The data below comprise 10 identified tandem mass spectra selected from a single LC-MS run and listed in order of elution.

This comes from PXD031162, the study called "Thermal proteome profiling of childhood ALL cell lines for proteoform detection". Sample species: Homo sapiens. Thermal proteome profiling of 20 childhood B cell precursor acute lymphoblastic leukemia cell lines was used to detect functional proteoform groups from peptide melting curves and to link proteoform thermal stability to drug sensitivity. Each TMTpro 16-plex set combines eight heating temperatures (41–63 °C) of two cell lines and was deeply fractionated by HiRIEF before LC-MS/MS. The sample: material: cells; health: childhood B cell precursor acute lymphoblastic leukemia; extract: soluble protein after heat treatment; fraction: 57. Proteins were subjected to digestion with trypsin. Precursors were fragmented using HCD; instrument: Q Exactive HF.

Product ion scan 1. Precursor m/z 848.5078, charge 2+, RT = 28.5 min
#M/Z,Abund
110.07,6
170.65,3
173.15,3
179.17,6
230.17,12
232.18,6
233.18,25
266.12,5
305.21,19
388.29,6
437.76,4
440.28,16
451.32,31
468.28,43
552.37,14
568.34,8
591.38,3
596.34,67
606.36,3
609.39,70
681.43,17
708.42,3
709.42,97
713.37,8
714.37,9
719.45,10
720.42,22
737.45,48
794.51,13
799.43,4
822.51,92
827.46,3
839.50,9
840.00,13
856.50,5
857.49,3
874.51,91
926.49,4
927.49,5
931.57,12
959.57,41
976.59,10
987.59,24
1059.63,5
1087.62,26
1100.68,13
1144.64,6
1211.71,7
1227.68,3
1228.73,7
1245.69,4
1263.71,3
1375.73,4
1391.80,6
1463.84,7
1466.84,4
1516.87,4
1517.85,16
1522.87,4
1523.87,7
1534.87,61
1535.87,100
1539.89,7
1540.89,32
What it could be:
  [TMTpro]-YQLIHQGTK[TMTpro] (very strong, 99%)
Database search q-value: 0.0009
Neutral mass: 1695.001 Da
Stretches of unproven order: none
Annotation: 110.07 immonium H, 266.12 int HQ, 305.21 tag ion, 437.76 y5^2, 440.28 a1, 451.32 y1, 468.28 b1, 552.37 y2, 568.34 a2, 591.38 y3-18, 596.34 b2, 606.36 y8-17^2, 609.39 y3, 681.43 a3, 709.42 b3, 720.42 y4-17, 737.45 y4, 794.51 a4, 822.51 b4, 839.50 prec-18^2, 840.00 prec-17^2, 856.50 y5-18, 857.49 y5-17, 874.51 y5, 931.57 a5, 959.57 b5, 987.59 y6, 1059.63 a6, 1087.62 b6, 1100.68 y7, 1144.64 b7, 1211.71 y8-17, 1227.68 b8-18, 1228.73 y8, 1245.69 b8

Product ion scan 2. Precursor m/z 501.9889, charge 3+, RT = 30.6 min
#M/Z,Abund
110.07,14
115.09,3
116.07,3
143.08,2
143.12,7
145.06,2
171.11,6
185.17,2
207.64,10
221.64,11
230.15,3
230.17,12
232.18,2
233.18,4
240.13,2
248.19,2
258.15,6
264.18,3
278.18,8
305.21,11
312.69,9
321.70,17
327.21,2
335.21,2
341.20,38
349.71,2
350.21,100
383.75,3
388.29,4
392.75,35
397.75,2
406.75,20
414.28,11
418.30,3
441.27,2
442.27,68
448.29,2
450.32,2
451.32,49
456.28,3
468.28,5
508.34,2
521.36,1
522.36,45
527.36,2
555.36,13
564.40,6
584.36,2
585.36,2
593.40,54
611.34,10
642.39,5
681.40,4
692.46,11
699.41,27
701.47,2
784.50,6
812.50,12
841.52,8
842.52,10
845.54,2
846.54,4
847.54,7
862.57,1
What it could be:
  [TMTpro]-HISGLVAAK[TMTpro] (very strong, 99%)
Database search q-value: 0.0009
Neutral mass: 1502.945 Da
Stretches of unproven order: none
Annotation: 110.07 immonium H, 115.09 int AA-28, 143.08 int AA, 143.12 int GL-28, 145.06 int SG, 171.11 int GL, 221.64 b1^2, 240.13 int ISG-18, 258.15 int ISG, 278.18 b2^2, 305.21 tag ion, 312.69 b3-18^2, 321.70 b3^2, 341.20 b4-18^2, 350.21 b4^2, 397.75 b5-18^2, 406.75 b5^2, 414.28 a1, 442.27 b1, 451.32 y1, 456.28 b6^2, 522.36 y2, 527.36 a2, 555.36 b2, 593.40 y3, 642.39 b3, 681.40 b4-18, 692.46 y4, 699.41 b4, 784.50 a5, 812.50 b5, 845.54 y6-17, 862.57 y6

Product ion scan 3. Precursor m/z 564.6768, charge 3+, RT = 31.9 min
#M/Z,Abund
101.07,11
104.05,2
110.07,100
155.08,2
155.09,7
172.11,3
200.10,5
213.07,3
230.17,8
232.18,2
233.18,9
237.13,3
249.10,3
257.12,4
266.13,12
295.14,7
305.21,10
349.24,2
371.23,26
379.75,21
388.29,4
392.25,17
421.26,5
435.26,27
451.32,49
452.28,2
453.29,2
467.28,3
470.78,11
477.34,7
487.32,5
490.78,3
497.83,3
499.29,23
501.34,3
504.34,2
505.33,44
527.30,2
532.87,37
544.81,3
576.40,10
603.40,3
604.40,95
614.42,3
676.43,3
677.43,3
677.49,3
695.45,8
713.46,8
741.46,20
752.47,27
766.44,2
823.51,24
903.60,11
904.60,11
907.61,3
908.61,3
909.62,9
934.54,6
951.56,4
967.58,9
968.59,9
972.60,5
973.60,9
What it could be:
  [TMTpro]-SIVHQAGMLK[TMTpro] (very strong, 99%)
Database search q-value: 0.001
Neutral mass: 1691.009 Da
Stretches of unproven order: M8-L9
Annotation: 101.07 immonium Q, 104.05 immonium M, 110.07 immonium H, 172.11 int QA-28, 200.10 int QA, 237.13 int VH, 257.12 int QAG, 266.13 int HQ, 305.21 tag ion, 371.23 b4^2, 392.25 b1, 435.26 b5^2, 451.32 y1, 470.78 b6^2, 477.34 a2, 487.32 b2-18, 490.78 b7-17^2, 499.29 b7^2, 505.33 b2, 544.81 y7^2, 576.40 a3, 604.40 b3, 677.43 y3-18, 695.45 y3, 713.46 a4, 741.46 b4, 752.47 y4, 823.51 y5, 934.54 y6-17, 951.56 y6

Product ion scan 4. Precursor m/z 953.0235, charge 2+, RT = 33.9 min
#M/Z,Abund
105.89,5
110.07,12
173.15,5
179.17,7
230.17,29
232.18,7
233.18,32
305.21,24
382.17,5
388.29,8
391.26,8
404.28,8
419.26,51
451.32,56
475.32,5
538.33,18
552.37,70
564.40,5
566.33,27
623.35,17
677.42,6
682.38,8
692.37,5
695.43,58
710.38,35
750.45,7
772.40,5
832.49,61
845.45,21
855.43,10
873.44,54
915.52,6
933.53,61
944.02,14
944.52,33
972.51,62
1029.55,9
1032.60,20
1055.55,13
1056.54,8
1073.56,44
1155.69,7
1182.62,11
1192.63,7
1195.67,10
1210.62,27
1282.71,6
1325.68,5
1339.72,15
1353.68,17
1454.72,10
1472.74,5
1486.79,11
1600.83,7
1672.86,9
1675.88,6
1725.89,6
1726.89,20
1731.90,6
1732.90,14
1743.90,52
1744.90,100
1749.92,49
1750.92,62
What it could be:
  [TMTpro]-NFGSYVTHE[Methyl]TK[TMTpro] (strong, 90%)
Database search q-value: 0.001
Neutral mass: 1904.032 Da
Stretches of unproven order: none
Annotation: 110.07 immonium H, 305.21 tag ion, 382.17 int THE[Methyl], 391.26 a1, 419.26 b1, 451.32 y1, 538.33 a2, 552.37 y2, 566.33 b2, 623.35 b3, 677.42 y3-18, 682.38 a4, 692.37 b4-18, 695.43 y3, 710.38 b4, 832.49 y4, 845.45 a5, 855.43 b5-18, 873.44 b5, 915.52 y5-18, 933.53 y5, 944.02 prec-18^2, 944.52 prec-17^2, 972.51 b6, 1032.60 y6, 1055.55 b7-18, 1056.54 b7-17, 1073.56 b7, 1182.62 a8, 1195.67 y7, 1210.62 b8, 1282.71 y8, 1325.68 a9, 1339.72 y9, 1353.68 b9, 1454.72 b10, 1486.79 y10

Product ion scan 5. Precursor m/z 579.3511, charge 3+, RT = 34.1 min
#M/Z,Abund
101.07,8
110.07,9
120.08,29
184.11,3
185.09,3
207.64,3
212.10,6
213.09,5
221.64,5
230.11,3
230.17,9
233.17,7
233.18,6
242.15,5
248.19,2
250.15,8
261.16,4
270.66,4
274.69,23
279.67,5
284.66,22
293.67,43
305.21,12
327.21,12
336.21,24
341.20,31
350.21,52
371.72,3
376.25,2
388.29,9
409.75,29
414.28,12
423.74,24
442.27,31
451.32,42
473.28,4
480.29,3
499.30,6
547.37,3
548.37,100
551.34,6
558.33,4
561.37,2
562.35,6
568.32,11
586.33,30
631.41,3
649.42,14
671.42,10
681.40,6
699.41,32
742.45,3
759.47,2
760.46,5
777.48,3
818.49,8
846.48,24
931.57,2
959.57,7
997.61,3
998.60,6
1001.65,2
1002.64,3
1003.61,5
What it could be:
  [TMTpro]-HGSLFLQTPK[TMTpro] (very strong, 99%)
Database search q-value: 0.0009
Neutral mass: 1735.031 Da
Stretches of unproven order: none
Annotation: 101.07 immonium Q, 110.07 immonium H, 120.08 immonium F, 212.10 int QT-18, 221.64 b1^2, 230.11 int QT, 233.17 int LF-28, 242.15 int LQ, 250.15 b2^2, 261.16 int LF, 274.69 y2^2, 284.66 b3-18^2, 293.67 b3^2, 305.21 tag ion, 341.20 b4-18^2, 350.21 b4^2, 414.28 a1, 423.74 b5^2, 442.27 b1, 451.32 y1, 480.29 b6^2, 499.30 b2, 548.37 y2, 558.33 a3, 568.32 b3-18, 586.33 b3, 631.41 y3-18, 649.42 y3, 671.42 a4, 681.40 b4-18, 699.41 b4, 759.47 y4-18, 760.46 y4-17, 777.48 y4, 818.49 a5, 846.48 b5, 931.57 a6, 959.57 b6

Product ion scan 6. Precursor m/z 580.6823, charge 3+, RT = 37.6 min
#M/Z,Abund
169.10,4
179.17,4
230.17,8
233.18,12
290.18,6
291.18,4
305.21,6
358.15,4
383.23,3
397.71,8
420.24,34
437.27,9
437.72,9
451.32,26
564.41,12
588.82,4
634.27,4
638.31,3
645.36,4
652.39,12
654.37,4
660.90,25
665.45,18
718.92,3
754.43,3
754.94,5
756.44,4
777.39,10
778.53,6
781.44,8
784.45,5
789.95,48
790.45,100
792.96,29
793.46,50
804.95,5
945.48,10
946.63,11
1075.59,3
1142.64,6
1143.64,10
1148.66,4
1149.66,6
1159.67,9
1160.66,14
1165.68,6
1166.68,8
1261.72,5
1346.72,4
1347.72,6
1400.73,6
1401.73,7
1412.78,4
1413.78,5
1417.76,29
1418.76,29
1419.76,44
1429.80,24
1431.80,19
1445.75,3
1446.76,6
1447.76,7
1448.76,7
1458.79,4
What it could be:
  [TMTpro]-DW[Dioxidation]RPAITIK[TMTpro] (strong, 90%)
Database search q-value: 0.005
Neutral mass: 1739.025 Da
Stretches of unproven order: P4-A5
Annotation: 305.21 tag ion, 383.23 int PAIT, 397.71 b3^2, 420.24 b1, 437.72 b4-17^2, 451.32 y1, 564.41 y2, 588.82 b7^2, 638.31 b2, 645.36 b8^2, 652.39 y8-17^2, 660.90 y8^2, 665.45 y3, 777.39 b3-17, 778.53 y4, 945.48 b5-17, 946.63 y6, 1075.59 b6

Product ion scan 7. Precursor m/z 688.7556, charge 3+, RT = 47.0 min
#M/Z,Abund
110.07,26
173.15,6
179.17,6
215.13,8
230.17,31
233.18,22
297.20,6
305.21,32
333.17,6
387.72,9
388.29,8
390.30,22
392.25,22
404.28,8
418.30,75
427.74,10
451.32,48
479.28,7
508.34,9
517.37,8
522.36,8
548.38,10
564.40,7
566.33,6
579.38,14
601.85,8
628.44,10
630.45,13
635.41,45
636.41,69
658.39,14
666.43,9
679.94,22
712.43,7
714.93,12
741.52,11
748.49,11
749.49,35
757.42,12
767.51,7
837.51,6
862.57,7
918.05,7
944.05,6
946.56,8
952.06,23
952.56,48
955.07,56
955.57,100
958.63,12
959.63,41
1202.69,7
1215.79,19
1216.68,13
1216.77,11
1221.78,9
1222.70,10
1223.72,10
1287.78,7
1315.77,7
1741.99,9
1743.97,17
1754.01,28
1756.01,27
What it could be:
  [TMTpro]-SPERPFLAILGGAK[TMTpro] (very strong, 99%)
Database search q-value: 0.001
Neutral mass: 2063.245 Da
Stretches of unproven order: P2-R4, P5-L7
Annotation: 305.21 tag ion, 387.72 b4^2, 392.25 b1, 427.74 b5-17^2, 451.32 y1, 522.36 y2, 566.33 b7^2, 579.38 y3, 601.85 b8^2, 636.41 y4, 658.39 b9^2, 714.93 b10^2, 749.49 y5, 757.42 b4-17, 862.57 y6, 1202.69 b8, 1287.78 a9, 1315.77 b9

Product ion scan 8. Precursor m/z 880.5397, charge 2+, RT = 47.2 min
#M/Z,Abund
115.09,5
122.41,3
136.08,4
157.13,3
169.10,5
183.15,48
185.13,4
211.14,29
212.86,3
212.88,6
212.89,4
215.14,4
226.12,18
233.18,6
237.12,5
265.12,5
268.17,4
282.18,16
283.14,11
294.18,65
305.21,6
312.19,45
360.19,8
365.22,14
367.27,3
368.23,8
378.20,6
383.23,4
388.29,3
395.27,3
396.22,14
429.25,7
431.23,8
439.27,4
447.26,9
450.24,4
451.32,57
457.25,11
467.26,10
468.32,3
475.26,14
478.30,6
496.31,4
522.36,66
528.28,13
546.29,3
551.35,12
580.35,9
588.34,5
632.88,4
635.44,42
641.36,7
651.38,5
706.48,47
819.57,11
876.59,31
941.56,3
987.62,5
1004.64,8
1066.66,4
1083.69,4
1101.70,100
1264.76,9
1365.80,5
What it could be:
  LAPITYPQGLALAK[TMTpro] (very strong, 99%)
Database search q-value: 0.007
Neutral mass: 1759.065 Da
Stretches of unproven order: L1-A2
Annotation: 136.08 immonium Y, 157.13 a2, 169.10 int AP, 183.15 int PI-28, 185.13 b2, 211.14 int PI, 215.14 int IT, 226.12 int PQ, 237.12 int TY-28, 265.12 int TY, 282.18 b3, 283.14 int PQG, 294.18 int PIT-18, 305.21 tag ion, 312.19 int PIT, 360.19 int ITY-18, 367.27 a4, 378.20 int ITY, 383.23 int APIT, 395.27 b4, 396.22 int PQGL, 451.32 y1, 467.26 int PQGLA, 468.32 a5, 475.26 int PITY, 478.30 b5-18, 496.31 b5, 522.36 y2, 551.35 y8^2, 580.35 int PQGLAL, 632.88 y9^2, 635.44 y3, 641.36 b6-18, 706.48 y4, 819.57 y5, 876.59 y6, 987.62 y7-17, 1004.64 y7, 1101.70 y8, 1264.76 y9, 1365.80 y10

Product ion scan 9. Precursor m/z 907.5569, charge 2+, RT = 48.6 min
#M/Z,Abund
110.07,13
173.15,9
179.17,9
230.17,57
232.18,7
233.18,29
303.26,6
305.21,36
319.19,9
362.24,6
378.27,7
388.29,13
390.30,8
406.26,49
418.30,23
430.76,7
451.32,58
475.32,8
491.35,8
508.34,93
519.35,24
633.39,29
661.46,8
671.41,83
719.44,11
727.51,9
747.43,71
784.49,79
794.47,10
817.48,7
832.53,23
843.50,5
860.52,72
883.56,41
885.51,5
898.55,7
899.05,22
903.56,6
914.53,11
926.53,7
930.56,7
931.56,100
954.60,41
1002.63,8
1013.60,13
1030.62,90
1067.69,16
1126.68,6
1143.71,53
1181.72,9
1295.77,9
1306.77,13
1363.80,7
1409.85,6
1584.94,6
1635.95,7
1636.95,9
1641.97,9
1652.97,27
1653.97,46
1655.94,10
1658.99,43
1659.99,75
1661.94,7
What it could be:
  [TMTpro]-TLNNLAVLYGK[TMTpro] (very strong, 99%)
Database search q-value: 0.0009
Neutral mass: 1813.099 Da
Stretches of unproven order: none
Annotation: 305.21 tag ion, 378.27 a1, 406.26 b1, 451.32 y1, 491.35 a2, 508.34 y2, 519.35 b2, 633.39 b3, 671.41 y3, 719.44 a4, 747.43 b4, 784.49 y4, 832.53 a5, 860.52 b5, 883.56 y5, 898.55 prec-18^2, 899.05 prec-17^2, 903.56 a6, 914.53 b6-17, 931.56 b6, 954.60 y6, 1002.63 a7, 1013.60 b7-17, 1030.62 b7, 1067.69 y7, 1126.68 b8-17, 1143.71 b8, 1181.72 y8, 1295.77 y9, 1306.77 b9, 1363.80 b10

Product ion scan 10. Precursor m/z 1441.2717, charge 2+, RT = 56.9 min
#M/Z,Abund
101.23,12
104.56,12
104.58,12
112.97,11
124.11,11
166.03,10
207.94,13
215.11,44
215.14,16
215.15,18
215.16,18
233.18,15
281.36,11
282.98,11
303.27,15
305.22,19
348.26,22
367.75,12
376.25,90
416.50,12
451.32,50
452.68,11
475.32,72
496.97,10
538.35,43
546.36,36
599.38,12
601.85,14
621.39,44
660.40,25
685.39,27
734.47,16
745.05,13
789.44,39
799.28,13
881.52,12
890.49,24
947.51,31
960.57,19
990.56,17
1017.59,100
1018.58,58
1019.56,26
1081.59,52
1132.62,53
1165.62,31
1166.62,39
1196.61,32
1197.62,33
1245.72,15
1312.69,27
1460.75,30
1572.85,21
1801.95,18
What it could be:
  [TMTpro]-AVANETGAFFFLIN[Deamidated]GPEIM[Oxidation]SK[TMTpro] (strong, 90%)
Neutral mass: 2880.529 Da
Stretches of unproven order: A8-F9, F11-L12, G15-I18
Annotation: 305.22 tag ion, 348.26 a1, 376.25 b1, 451.32 y1, 475.32 b2, 538.35 y2, 546.36 b3, 621.39 y3-64, 660.40 b4, 685.39 y3, 734.47 y4-64, 789.44 b5, 890.49 b6, 947.51 b7, 960.57 y6-64, 1017.59 y7-64, 1081.59 y7, 1132.62 y8-64, 1165.62 b9, 1166.62 b9 13C, 1196.61 y8, 1197.62 y8 13C, 1312.69 b10, 1572.85 b12